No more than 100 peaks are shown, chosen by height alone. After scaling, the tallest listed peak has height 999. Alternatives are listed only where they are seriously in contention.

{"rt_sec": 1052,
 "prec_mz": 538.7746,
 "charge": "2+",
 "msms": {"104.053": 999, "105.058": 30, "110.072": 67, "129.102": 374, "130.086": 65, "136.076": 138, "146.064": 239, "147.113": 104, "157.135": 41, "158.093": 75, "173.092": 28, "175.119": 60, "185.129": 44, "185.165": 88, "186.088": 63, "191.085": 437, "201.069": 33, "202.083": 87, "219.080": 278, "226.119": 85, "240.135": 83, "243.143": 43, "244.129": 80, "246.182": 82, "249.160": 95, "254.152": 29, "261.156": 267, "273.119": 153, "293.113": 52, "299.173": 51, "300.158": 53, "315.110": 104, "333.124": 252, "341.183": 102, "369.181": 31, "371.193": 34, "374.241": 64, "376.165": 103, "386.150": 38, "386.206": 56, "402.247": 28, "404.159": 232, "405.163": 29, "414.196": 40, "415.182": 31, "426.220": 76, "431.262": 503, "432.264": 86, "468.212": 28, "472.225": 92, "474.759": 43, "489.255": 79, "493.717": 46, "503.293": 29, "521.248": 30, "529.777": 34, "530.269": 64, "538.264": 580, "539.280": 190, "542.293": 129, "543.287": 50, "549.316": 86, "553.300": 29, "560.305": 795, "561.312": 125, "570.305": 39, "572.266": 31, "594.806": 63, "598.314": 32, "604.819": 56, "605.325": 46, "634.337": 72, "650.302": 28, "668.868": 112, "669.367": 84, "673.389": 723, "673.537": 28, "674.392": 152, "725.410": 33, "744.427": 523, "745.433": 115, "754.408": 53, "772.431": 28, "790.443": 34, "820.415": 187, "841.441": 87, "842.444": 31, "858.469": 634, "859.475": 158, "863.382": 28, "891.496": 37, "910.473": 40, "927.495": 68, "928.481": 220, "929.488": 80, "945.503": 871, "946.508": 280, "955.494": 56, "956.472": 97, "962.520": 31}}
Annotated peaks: 147.113 y1 +K; 261.156 y2 +N; 374.241 y3 +L; 431.262 y4 +G; 560.305 y5 +E; 673.389 y6 +I; 744.427 y7 +A; 858.469 y8 +N; 945.503 y9 +S; 219.080 b2 +MS; 333.124 b3 +N; 404.159 b4 +A; 129.102 y1-H2O; 130.086 y1-NH3; 244.129 y2-NH3; 542.293 y5-H2O; 841.441 y8-NH3; 927.495 y9-H2O; 928.481 y9-NH3; 201.069 b2-H2O; 315.110 b3-H2O; 386.150 b4-H2O; 191.085 a2; 376.165 a4; 157.135 int(AI-CO); 158.093 int(NA-CO); 185.129 int(AI); 186.088 int(NA); 202.083 int(SN); 273.119 int(SNA); 299.173 int(NAI); 300.158 int(IEG); 371.193 int(AIEG); 386.206 int(SNAI); 414.196 int(EGLN); 104.053 imm(M); 405.163 b4 isotope; 432.264 y4 isotope; 561.312 y5 isotope; 674.392 y6 isotope; 745.433 y7 isotope; 842.444 y8-NH3 isotope; 859.475 y8 isotope; 929.488 y9-NH3 isotope; 946.508 y9 isotope
Proposed sequence: MSNAIEGLNK
How sure: 0.99
Alternative assignments: none
Modified residues: none
Monoisotopic mass: 1075.5332 Da
Explained intensity: 71%
Cleavages seen: 9 of 9
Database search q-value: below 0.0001
Protein: Cell division protein FtsZ (ftsZ, Q6LXB6)
Organism: Methanococcus maripaludis

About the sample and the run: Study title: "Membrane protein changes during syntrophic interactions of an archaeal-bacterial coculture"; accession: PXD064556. The study covers Nitratidesulfovibrio vulgaris str. Hildenborough and Methanococcus maripaludis S2. Conditions of this sample: treatment: monoculture; material: whole cells; medium: CCMA medium, anaerobic, 37 °C; time: stationary phase. Digestion was done with trypsin. Mass spectrometer Orbitrap Exploris 480, fragmentation HCD.